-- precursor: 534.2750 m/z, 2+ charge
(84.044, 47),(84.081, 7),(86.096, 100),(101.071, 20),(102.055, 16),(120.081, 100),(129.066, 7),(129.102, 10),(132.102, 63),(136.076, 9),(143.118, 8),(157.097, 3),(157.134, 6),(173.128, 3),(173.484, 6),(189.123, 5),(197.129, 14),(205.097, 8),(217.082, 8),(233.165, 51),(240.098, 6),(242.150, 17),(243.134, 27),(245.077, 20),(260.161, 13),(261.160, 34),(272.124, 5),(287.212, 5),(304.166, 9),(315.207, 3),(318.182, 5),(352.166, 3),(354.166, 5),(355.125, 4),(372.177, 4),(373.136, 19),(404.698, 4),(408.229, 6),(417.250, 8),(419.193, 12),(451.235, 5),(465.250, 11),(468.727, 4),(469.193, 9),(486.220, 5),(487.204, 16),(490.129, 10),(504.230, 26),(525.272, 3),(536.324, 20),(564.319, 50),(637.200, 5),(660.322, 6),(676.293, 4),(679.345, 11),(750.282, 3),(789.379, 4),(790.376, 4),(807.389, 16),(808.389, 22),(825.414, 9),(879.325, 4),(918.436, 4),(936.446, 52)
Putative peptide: FLFGVDEQL [very strong, 99%]
Modifications: none; Error: +1.8 ppm; Intensity explained: 85%; Cleavages seen: 7 of 8; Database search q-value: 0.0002; Protein: N-acetylneuraminate lyase (NPL, Q9BXD5); Residues: 196-204; Observed mass: 1066.535 Da; Order not fixed by the main ion series: F1-L2
Peaks accounted for: E-H2O immonium = 84.044, L/I immonium = 86.096, Q immonium = 101.071, E immonium = 102.055, F immonium = 120.081, int(GV-CO) = 129.102, y1 = 132.102, int(GV) = 157.097, int(FG) = 205.097, int(DE-CO) = 217.082, a2 = 233.165, y2-H2O = 242.150, y2-NH3 = 243.134, int(DE) = 245.077, y2 = 260.161, b2 = 261.160, int(GVD) = 272.124, int(FGV) = 304.166, int(LFG) = 318.182, int(DEQ-H2O) = 355.125, y3-NH3 = 372.177, int(DEQ) = 373.136, b3 = 408.229, int(LFGV) = 417.250, int(FGVD) = 419.193, b4 = 465.250, y4-H2O = 486.220, y4-NH3 = 487.204, y4 = 504.230, precursor-H2O²⁺ = 525.272, a5 = 536.324, b5 = 564.319, y6 = 660.322, b6 = 679.345, y7-H2O = 789.379, b7-H2O = 790.376, y7 = 807.389, b7 = 808.389, b8-H2O = 918.436, b8 = 936.446

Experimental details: Material from Homo sapiens was analysed. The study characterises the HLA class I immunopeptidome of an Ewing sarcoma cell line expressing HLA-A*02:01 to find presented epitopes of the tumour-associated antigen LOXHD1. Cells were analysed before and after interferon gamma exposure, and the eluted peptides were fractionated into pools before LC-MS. Sample conditions: run type: fraction series; strain: SK-N-MC expressing HLA-A*02:01; material: cells; health: Ewing sarcoma; treatment: interferon gamma; dose: 100 IU/mL; time: 24 h; extract: HLA class I peptides (bb7.2 immunoprecipitation); fraction: 4. Note that the peptides were measured with no protease digestion. Fragmentation by HCD; spectra measured on Orbitrap Fusion.